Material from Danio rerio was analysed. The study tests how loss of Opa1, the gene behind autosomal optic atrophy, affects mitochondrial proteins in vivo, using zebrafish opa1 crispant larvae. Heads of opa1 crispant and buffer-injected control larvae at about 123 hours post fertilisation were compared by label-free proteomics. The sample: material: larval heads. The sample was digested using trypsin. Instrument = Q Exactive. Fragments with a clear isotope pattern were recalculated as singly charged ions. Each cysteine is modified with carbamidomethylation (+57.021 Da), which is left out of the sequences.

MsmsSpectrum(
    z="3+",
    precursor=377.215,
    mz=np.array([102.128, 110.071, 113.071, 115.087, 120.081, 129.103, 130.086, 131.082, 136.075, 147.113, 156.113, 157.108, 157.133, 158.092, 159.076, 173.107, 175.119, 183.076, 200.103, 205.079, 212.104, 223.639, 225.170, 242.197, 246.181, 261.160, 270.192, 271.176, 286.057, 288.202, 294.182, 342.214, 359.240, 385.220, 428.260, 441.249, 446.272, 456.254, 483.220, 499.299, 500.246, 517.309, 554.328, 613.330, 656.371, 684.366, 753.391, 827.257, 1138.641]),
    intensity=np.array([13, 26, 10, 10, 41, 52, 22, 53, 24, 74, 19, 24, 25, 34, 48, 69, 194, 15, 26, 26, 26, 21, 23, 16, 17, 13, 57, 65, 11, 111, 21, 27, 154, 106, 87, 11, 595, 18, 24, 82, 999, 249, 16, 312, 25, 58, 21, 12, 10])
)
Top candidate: RLDDLASAIR
Est. probability: 99%
Mods: none | Molecular formula: C47H84N16O16 | Monoisotopic mass: 1128.6251 Da | Cleavages seen: 8 of 9 | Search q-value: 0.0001 | From protein: Cytochrome c oxidase subunit 5A, mitochondrial (cox5aa, Q4VBU7) | Residues: 89-98 | Measured neutral mass: 1128.623 Da
Peaks accounted for: 131.08 int AS-28 | 157.11 y1-18 | 158.09 y1-17 | 159.08 int AS | 175.12 y1 | 223.64 y4^2 | 242.20 a2 | 270.19 b2 | 271.18 y2-17 | 288.20 y2 | 342.21 y3-17 | 359.24 y3 | 385.22 b3 | 428.26 y4-18 | 446.27 y4 | 483.22 b4-17 | 499.30 y5-18 | 500.25 b4 | 517.31 y5 | 613.33 b5 | 656.37 a6 | 684.37 b6 | 753.39 b7-18